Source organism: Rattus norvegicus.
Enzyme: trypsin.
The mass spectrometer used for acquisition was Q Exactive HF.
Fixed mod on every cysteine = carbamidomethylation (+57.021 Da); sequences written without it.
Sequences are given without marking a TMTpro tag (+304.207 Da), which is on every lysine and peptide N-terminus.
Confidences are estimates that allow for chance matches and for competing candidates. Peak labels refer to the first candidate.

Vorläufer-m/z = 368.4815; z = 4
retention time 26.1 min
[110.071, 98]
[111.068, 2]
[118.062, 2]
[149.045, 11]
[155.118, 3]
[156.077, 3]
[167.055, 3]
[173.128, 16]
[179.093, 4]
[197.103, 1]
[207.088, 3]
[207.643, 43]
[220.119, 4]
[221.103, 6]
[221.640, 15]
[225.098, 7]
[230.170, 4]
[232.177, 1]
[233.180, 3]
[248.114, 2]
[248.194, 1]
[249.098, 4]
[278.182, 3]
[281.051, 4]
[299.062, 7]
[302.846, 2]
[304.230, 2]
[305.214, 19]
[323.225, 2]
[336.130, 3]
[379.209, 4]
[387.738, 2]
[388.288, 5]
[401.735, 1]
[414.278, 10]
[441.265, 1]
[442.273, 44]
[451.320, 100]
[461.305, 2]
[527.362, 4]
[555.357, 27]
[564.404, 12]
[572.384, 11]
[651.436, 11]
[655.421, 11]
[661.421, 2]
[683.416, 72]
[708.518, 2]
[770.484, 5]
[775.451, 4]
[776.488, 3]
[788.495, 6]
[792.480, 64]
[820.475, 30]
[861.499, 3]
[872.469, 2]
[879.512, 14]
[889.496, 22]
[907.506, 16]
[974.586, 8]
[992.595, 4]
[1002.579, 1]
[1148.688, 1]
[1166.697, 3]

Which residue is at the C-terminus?
Lysine (K).

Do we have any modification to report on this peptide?
No.

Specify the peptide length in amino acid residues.
The peptide has 7 residues.

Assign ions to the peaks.
  451.320 y1
  564.404 y2
  651.436 y3
  788.495 y4
  442.273 b1
  221.640 b1^2
  555.357 b2
  278.182 b2^2
  683.416 b3
  820.475 b4
  907.506 b5
  770.484 y4-H2O
  401.735 b4-H2O^2
  889.496 b5-H2O
  1002.579 b6-H2O
  414.278 a1
  527.362 a2
  655.421 a3
  792.480 a4
  879.512 a5
  197.103 internal HS-CO
  207.088 internal HS-H2O
  225.098 internal HS
  379.209 internal LQH
  110.071 imm H
  305.214 tag ion

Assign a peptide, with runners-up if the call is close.
HLQHSIK
Chance of being right: 99%

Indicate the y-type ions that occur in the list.
y1, y2, y3 and y4.

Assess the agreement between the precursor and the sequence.
We calculate m/z 368.4814, so the error is +0.4 ppm.

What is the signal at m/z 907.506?
That peak, m/z 907.506, is b5: the first 5 residues (HLQHS), charge 1+.